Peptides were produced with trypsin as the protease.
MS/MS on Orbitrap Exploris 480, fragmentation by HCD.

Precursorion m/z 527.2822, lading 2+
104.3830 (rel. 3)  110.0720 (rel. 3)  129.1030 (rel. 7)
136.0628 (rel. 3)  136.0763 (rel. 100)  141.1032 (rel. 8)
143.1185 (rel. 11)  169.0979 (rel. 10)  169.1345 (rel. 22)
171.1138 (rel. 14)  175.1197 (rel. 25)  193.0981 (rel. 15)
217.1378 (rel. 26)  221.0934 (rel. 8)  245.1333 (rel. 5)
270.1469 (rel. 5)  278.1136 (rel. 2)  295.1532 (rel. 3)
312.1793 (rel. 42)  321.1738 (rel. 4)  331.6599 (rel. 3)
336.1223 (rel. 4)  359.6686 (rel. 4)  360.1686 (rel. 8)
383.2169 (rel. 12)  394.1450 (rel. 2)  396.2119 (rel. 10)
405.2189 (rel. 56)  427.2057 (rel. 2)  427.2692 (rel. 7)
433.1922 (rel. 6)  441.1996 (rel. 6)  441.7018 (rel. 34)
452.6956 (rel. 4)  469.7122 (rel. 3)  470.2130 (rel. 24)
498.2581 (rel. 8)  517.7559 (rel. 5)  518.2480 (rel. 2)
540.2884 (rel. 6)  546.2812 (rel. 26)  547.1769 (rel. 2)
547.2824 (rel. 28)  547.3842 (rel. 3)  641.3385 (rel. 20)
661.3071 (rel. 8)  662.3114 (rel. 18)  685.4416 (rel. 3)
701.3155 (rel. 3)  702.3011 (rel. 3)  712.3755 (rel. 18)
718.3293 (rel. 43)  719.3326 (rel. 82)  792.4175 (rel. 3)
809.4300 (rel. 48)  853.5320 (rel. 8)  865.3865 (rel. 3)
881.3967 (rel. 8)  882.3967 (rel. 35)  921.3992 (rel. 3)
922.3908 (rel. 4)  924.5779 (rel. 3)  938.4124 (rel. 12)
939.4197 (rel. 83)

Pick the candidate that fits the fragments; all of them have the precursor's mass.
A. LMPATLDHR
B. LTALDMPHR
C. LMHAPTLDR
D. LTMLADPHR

A - LMPATLDHR. The b and y ions that match come to 10 for A, 2 for B, 4 for C and 2 for D.

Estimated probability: 99%
Peak labels:
175.1197 → y1
312.1793 → y2
427.2057 → y3
540.2884 → y4
641.3385 → y5
321.1738 → y5++
712.3755 → y6
809.4300 → y7
405.2189 → y7++
245.1333 → b2
295.1532 → y2-NH3
396.2119 → y7-H2O++
217.1378 → a2
270.1469 → PAT internal
498.2581 → PATLD internal
110.0720 → immonium H
Probably mixed in: LGYGDYAHR [z=2] - b2 171.1138, y3 383.2169, y4 546.2812, y5 661.3071, y6 718.3293, y7 881.3967, y8 938.4124